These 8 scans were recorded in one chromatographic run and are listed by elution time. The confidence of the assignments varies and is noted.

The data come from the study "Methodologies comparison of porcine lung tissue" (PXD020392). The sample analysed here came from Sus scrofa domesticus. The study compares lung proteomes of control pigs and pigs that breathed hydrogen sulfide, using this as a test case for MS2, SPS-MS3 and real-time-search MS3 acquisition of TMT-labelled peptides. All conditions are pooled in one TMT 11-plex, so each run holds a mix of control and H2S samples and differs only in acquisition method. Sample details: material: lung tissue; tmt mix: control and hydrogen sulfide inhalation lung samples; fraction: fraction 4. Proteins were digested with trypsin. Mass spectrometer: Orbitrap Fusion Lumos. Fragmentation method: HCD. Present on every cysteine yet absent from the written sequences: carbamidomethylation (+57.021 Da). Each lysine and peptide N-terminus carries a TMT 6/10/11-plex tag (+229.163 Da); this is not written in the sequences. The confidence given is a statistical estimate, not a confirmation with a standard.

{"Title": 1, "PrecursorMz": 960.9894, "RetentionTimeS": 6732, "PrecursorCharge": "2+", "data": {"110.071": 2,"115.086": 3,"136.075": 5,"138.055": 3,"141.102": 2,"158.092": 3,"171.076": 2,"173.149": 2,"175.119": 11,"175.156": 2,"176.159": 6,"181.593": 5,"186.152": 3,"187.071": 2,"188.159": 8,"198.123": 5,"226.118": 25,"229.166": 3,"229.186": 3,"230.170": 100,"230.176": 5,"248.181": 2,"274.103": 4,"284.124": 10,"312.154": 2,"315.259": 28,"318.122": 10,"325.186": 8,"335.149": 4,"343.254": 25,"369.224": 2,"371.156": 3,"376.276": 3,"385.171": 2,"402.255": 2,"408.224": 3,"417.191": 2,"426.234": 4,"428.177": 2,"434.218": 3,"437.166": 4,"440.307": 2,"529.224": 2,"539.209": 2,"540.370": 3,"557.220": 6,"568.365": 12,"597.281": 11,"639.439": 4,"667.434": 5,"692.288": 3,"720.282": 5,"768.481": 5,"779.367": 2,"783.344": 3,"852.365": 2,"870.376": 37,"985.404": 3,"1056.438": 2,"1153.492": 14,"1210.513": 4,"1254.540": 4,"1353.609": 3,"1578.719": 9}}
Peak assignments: y1 +R (175.119), y2 +C (335.149), y3 +V (434.218), y4 +Y (597.281), y6 +GE (783.344), y7 +S (870.376), y8 +D (985.404), y9 +A (1056.438), y10 +P (1153.492), y11 +T (1254.540), y12 +V (1353.609), y14 +PQ (1578.719), b1 +L (343.254), b2 +P (440.307), b3 +Q (568.365), b4 +V (667.434), b5 +T (768.481), y1-NH3 (158.092), y2-NH3 (318.122), y3-NH3 (417.191), y7-H2O (852.365), a1 (315.259), a3 (540.370), a4 (639.439), int AD (187.071), int PQ-CO (198.123), int PQ (226.118), int ADS (274.103), int PAD (284.124), int PQV (325.186), int PADS (371.156), int TPAD (385.171), int PQVT (426.234), int PADSG (428.177), int SGEY (437.166), int PADSGE (557.220), Y immonium (136.075), cleaved tag (230.170)
Top candidate: LPQVTPADSGEYVCR (99%)
PTMs: only the fixed ones
Formula: C80[13C]4H134N21[15N]O27S

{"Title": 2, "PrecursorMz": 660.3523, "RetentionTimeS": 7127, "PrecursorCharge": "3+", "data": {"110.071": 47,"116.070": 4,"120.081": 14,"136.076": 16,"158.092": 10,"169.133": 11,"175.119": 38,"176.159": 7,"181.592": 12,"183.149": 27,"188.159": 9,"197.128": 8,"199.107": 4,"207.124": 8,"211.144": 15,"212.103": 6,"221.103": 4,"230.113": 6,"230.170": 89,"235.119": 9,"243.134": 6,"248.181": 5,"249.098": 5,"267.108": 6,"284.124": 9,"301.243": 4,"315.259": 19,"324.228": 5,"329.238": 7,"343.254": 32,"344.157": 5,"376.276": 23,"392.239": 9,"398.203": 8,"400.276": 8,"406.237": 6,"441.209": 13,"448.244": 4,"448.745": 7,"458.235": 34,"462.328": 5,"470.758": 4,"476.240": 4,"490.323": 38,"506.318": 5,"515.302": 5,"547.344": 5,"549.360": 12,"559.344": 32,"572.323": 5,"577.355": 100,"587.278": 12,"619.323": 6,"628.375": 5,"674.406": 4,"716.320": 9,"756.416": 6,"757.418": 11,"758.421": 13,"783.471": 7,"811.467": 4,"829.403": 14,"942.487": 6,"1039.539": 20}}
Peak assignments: y1 +R (175.119), y4 +PAD (458.235), y5 +E (587.278), y6 +E (716.320), y7 +L (829.403), y8 +I (942.487), y9 +P (1039.539), b1 +I (343.254), b2 +F (490.323), b3 +S (577.355), b4 +P (674.406), b5 +H (811.467), b5 2+ (406.237), b6 2+ +E (470.758), y1-NH3 (158.092), y3-NH3 (344.157), y4-NH3 (441.209), b3-H2O (559.344), a1 (315.259), a2 (462.328), a3 (549.360), a5 (783.471), int PI-CO (183.149), int PH-CO (207.124), int PI (211.144), int PH (235.119), int LE (243.134), int HE-H2O (249.098), int HE (267.108), int PAD (284.124), int PIL (324.228), H immonium (110.071), F immonium (120.081), cleaved tag (230.170)
Top candidate: IFSPHEPILEEPADR (50%); or IFSPHEPLLEEPADR (50%)
The sequence fits with Ile and with Leu.

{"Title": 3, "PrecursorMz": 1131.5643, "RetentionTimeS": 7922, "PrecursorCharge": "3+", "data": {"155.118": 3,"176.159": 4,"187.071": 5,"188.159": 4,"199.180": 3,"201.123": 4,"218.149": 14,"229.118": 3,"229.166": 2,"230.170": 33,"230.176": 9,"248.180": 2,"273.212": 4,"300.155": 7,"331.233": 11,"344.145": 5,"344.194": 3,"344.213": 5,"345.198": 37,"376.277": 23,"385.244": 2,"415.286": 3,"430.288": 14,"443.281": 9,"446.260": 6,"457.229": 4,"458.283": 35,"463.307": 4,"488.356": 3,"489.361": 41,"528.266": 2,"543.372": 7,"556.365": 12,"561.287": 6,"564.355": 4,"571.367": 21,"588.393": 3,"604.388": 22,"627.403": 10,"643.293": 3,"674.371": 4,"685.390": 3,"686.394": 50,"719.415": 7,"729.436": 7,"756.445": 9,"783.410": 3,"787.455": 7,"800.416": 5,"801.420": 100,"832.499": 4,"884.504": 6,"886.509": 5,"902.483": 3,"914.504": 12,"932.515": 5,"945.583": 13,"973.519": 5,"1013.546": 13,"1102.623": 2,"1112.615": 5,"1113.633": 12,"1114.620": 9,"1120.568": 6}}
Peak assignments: y1 +K (376.277), y2 +S (463.307), y3 +T (564.355), y8 (1120.568), b1 +N (344.213), b2 +V (443.281), b3 +I (556.365), b4 +A (627.403), b5 +E (756.445), b6 +Q (884.504), b7 +E (1013.546), b8 +V (1112.615), a2 (415.286), cleaved tag (230.170)
Top candidate: NVIAEQEVMETNQVESIEPSENETSK (90%)
PTMs: only the fixed ones
Formula: C136[13C]8H236N34[15N]2O55S

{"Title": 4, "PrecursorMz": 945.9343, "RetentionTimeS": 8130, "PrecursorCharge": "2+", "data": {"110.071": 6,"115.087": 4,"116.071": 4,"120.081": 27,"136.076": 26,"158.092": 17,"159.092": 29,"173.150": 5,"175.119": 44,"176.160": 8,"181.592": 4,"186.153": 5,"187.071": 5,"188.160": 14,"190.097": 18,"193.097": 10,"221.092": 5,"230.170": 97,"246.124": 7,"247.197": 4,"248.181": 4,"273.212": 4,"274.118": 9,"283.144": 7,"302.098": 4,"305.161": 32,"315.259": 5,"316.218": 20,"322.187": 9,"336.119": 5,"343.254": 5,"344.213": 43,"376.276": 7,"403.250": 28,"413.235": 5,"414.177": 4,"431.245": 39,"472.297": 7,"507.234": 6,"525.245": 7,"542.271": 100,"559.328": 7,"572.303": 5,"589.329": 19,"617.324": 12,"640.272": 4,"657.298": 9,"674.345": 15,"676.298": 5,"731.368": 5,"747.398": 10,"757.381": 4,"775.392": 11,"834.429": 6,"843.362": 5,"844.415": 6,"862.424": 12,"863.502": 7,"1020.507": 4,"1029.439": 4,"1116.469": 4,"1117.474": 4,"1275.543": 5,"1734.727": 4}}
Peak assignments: y1 +R (175.119), y2 +F (322.187), y4 +GY (542.271), y5 +D (657.298), y7 +GE (843.362), y8 +W (1029.439), y9 +S (1116.469), b1 +N (344.213), b2 +S (431.245), b3 +W (617.324), b4 +G (674.345), b5 +T (775.392), b6 +S (862.424), y1-NH3 (158.092), y2-NH3 (305.161), y4-NH3 (525.245), y5-NH3 (640.272), b2-H2O (413.235), b5-H2O (757.381), b6-H2O (844.415), a1 (316.218), a2 (403.250), a3 (589.329), a5 (747.398), a6 (834.429), int GE (187.071), int GY-CO (193.097), int GY (221.092), int SW-CO (246.124), int SW (274.118), int GED (302.098), int DGY (336.119), F immonium (120.081), Y immonium (136.076), W immonium (159.092), cleaved tag (230.170), y9 M+1 (1117.474)
Top candidate: NSWGTSWGEDGYFR (99%)
PTMs: only the fixed ones
Formula: C83[13C]4H116N21[15N]O26

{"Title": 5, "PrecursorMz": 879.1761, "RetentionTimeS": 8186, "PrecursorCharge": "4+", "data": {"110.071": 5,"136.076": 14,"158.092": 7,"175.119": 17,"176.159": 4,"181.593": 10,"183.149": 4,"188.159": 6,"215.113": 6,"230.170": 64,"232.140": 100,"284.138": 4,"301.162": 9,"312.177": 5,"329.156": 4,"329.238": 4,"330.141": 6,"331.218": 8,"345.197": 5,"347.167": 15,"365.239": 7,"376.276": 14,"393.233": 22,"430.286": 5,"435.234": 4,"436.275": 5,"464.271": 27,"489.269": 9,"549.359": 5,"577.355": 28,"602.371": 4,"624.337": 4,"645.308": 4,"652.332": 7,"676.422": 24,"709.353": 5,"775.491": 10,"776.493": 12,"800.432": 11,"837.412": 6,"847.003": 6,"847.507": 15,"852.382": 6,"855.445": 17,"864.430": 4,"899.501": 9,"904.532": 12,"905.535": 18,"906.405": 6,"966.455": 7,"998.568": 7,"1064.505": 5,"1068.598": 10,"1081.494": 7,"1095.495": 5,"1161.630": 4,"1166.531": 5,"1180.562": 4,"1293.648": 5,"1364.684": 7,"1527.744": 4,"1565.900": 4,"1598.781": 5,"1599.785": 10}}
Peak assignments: y1 +R (175.119), y2 +H (312.177), y5 +FGE (645.308), y7 +PL (855.445), b1 +V (329.238), b2 +C (489.269), b3 +Y (652.332), b4 +G (709.353), b5 +Q (837.412), b6 +E (966.455), b7 +E (1095.495), b8 +A (1166.531), y1-NH3 (158.092), y15-H2O 2+ (864.430), a3 (624.337), H immonium (110.071), Y immonium (136.076), cleaved tag (230.170)
Top candidate: VCYGQEEAVGPWYHPSAQEIQPLFGEHR (90%)
PTMs: only the fixed ones
Formula: C156[13C]4H230N41[15N]O46S
Looks chimeric with: YALVVEYVNEDGR (2+, m/z 878.46): y2 (232.140), y3 (347.167), b2 (464.271), b3 (577.355), b4 (676.422), b5 (775.491), y7 (852.382), b6 (904.532)

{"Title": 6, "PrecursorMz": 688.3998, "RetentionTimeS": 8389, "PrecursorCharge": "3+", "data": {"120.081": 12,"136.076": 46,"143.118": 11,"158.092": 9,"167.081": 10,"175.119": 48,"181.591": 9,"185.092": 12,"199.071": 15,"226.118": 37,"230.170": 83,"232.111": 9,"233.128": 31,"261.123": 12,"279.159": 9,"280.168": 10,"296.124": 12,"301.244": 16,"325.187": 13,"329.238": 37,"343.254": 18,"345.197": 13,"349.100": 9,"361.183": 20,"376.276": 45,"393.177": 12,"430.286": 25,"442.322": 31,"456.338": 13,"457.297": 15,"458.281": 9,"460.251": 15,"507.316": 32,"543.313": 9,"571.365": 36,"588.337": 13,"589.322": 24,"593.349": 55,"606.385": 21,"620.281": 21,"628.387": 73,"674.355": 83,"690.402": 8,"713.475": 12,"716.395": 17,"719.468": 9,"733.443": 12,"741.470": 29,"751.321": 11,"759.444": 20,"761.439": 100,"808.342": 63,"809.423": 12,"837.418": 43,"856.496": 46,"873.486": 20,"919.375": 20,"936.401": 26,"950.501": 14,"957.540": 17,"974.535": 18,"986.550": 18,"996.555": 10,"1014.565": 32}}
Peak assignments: y1 +K (376.276), y2 +M (507.316), y3 +V (606.385), y4 +L (719.468), b1 +L (343.254), b2 +I (456.338), b5 +TSD (759.444), b6 +N (873.486), b7 +T (974.535), cleaved tag (230.170)
Top candidate: LITSDNTPSVSLVMK (90%)
PTMs: only the fixed ones
Formula: C85[13C]8H161N19[15N]2O28S
Looks chimeric with: VIEGLDTGLQGMCVGER (3+, m/z 688.35): y1 (175.119), y3 (361.183), b2 (442.322), y4 (460.251), b3 (571.365), y5 (620.281), b4 (628.387), b5 (741.470), y6 (751.321), y7 (808.342), b6 (856.496), y8 (936.401), b7 (957.540), b8 (1014.565)

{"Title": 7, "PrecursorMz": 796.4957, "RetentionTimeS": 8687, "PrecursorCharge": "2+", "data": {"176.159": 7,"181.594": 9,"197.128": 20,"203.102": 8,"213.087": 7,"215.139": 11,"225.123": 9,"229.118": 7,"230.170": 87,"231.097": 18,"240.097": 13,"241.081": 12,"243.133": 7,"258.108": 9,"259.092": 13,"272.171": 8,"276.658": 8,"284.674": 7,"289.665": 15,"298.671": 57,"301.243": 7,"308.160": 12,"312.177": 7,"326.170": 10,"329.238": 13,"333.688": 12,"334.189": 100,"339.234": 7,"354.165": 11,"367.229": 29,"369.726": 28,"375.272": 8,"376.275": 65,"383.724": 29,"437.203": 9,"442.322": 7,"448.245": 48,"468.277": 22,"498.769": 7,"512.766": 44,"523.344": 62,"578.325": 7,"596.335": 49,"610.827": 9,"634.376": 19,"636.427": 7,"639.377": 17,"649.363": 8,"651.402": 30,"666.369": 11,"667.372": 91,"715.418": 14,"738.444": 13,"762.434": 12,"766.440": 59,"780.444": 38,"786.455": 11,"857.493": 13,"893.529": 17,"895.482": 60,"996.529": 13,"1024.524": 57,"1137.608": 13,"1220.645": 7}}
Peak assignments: y1 +K (376.275), y3 +FL (636.427), b1 +V (329.238), b2 +L (442.322), b5 +ASD (715.418), b6 +A (786.455), b7 +A (857.493), a1 (301.243), cleaved tag (230.170)
Top candidate: VLASDAAVFLK (85%); or other (15%)
PTMs: only the fixed ones
Formula: C69[13C]8H128N14[15N]2O19
Looks chimeric with: HTQAVEELTEQLEQFK (3+, m/z 796.77): b2 (468.277), y2 (523.344), b3 (596.335), y3 (651.402), b4 (667.372), b5 (766.440), y4 (780.444), y5 (893.529), b6 (895.482), b7 (1024.524), b8 (1137.608)

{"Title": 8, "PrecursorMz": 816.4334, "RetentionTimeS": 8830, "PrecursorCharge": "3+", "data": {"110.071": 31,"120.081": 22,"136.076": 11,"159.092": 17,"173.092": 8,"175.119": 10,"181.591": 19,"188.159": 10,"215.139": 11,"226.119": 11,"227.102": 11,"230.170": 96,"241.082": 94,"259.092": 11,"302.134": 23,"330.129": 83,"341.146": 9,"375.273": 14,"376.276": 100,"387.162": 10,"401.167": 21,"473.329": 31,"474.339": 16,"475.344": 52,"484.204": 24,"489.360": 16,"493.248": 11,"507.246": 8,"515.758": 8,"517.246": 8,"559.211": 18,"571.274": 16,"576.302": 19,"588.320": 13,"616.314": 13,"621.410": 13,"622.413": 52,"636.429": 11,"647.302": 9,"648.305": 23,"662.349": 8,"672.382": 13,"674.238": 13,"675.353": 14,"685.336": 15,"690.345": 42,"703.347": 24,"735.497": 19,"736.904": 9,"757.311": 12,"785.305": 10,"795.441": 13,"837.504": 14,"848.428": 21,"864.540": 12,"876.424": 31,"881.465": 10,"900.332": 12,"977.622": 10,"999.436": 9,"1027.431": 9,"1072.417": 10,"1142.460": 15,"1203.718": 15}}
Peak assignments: y1 +K (376.276), y2 +I (489.360), y3 +F (636.429), y5 +SN (837.504), b3 +SMQ (576.302), b4 +N (690.345), b5 +W (876.424), b6 2+ +H (507.246), b7 2+ +Q (571.274), a4 (662.349), a5 (848.428), H immonium (110.071), F immonium (120.081), W immonium (159.092), cleaved tag (230.170)
Top candidate: SMQNWHQLENLSNFIK (99%)
PTMs: only the fixed ones
Formula: C104[13C]8H173N27[15N]2O30S